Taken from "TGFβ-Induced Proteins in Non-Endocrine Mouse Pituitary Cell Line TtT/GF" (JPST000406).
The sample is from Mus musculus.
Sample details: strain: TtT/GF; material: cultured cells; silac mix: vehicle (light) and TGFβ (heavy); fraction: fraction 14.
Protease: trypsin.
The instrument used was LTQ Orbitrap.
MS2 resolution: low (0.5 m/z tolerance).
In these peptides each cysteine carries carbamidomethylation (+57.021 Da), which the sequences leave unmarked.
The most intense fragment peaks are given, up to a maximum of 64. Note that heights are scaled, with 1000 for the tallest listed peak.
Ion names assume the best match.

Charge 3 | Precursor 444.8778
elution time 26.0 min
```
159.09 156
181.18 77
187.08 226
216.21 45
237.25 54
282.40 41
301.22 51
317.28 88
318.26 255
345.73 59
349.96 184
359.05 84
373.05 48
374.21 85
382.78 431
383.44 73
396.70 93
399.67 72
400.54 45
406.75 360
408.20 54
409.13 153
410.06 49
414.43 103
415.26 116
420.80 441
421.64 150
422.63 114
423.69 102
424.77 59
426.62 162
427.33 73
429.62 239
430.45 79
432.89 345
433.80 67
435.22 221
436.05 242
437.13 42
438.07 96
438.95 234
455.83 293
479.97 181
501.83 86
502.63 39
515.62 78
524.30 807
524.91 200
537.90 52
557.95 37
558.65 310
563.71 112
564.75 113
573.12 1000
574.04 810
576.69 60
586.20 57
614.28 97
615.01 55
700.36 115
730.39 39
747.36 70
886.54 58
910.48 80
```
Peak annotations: 159.09 is imm(W) | 181.18 is y1 | 187.08 is b2 | 301.22 is y2-NH3 | 317.28 is y4^2 | 318.26 is y2 | 345.73 is y5^2 | 374.21 is y6^2 | 406.75 is y10^3 | 438.95 is parent-H2O^3 | 455.83 is y7^2 | 524.30 is y8^2 | 576.69 is b10^2 | 586.20 is b5 | 700.36 is b7 | 730.39 is y6-NH3 | 747.36 is y6 | 886.54 is b8 | 910.48 is y7
Possible peptides: {"DAVHYGGWEHR(+6)": 0.99}
Chemical formula: C53[13C]6H79N19O17
Share of listed intensity explained: 30%
Bonds covered: 10 of 10
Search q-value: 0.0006
Protein: Neutral alpha-glucosidase AB (Ganab, Q8BHN3)
Neutral mass: 1331.612 Da